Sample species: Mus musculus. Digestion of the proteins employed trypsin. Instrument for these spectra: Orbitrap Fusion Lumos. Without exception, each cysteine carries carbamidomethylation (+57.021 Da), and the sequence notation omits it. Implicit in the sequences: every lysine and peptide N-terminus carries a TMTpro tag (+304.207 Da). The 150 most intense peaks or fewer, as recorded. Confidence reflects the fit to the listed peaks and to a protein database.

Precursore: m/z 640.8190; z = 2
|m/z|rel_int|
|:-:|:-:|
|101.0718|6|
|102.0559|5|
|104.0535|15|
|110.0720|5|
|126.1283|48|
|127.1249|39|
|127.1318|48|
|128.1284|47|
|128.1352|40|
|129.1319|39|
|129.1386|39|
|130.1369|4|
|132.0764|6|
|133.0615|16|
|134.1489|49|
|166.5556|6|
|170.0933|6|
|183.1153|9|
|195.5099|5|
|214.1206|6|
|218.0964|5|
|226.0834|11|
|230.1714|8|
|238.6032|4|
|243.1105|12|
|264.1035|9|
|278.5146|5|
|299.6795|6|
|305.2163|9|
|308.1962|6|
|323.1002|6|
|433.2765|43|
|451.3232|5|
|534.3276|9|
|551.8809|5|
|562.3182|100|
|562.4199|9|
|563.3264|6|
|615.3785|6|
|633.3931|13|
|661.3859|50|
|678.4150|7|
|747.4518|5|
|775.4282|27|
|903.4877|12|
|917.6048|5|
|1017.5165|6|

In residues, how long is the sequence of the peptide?
It contains 8 residues.

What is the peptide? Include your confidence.
QEVNQNMN (prob. 0.99)

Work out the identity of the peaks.
264.10  y2
433.28  b1
562.32  b2
661.39  b3
775.43  b4
903.49  b5
534.33  a2
633.39  a3
214.12  internal-VN
243.11  internal-NQ
101.07  imm Q
102.06  imm E
104.05  imm M
305.22  whole tag
126.13  reporter ion
127.12  reporter ion
127.13  reporter ion
128.13  reporter ion
128.14  reporter ion
129.13  reporter ion
129.14  reporter ion
130.14  reporter ion
134.15  reporter ion
563.33  b2+i

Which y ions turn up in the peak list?
y2.